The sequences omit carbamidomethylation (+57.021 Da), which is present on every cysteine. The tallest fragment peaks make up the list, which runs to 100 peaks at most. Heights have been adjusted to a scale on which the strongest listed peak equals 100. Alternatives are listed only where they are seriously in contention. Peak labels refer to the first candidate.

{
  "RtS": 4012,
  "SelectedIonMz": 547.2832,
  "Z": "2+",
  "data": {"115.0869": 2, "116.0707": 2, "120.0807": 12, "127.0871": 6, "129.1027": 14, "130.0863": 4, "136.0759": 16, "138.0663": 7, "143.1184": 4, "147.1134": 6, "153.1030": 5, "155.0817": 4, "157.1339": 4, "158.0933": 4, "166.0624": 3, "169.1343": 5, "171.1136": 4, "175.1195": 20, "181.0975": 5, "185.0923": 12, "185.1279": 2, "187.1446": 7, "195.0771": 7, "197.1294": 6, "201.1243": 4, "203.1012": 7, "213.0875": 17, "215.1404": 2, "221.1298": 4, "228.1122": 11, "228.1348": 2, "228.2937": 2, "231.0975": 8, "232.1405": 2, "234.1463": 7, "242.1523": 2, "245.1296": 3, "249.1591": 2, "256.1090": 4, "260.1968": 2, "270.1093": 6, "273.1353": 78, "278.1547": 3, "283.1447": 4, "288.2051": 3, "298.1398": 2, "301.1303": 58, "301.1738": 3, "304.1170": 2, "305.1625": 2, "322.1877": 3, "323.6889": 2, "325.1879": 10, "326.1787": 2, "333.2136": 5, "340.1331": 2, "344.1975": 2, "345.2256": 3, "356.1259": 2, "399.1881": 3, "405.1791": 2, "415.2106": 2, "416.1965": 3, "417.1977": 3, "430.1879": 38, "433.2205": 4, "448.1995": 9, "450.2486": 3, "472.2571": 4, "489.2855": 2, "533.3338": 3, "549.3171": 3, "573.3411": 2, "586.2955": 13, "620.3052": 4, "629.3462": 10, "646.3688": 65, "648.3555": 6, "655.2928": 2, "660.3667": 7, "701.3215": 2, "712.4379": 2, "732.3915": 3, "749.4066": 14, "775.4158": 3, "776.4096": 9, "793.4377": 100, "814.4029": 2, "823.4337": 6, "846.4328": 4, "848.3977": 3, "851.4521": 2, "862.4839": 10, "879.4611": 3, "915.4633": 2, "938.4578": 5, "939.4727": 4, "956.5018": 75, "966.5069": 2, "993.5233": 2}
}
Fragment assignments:
175.1195,y1
322.1877,y2
450.2486,y3
549.3171,y4
646.3688,y5
323.6889,y5++
793.4377,y6
956.5018,y7
301.1303,b2
448.1995,b3
158.0933,y1-NH3
305.1625,y2-NH3
433.2205,y3-NH3
629.3462,y5-NH3
776.4096,y6-NH3
939.4727,y7-NH3
430.1879,b3-H2O
273.1353,a2
169.1343,internal PV-CO
197.1294,internal PV
228.1348,internal VQ
245.1296,internal FP
325.1879,internal PVQ
344.1975,internal FPV
472.2571,internal FPVQ
120.0807,imm(F)
136.0759,imm(Y)
Leading candidate: HYFPVQFR
Reliability: 0.99
Mods: none
Formula: C54H72N14O11
Theoretical neutral mass: 1092.5505 Da
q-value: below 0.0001
Measured neutral mass: 1092.552 Da
Order not fixed by the main ion series: none

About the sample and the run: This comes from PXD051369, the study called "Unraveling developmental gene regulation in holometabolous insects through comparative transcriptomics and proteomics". Species sampled: Bombyx mori. Sample conditions: material: whole animal; time: pupa, day 3 post-pupation; stage: pupa. The protein sample was treated with trypsin for digestion. Acquired on Orbitrap Exploris 480 with HCD.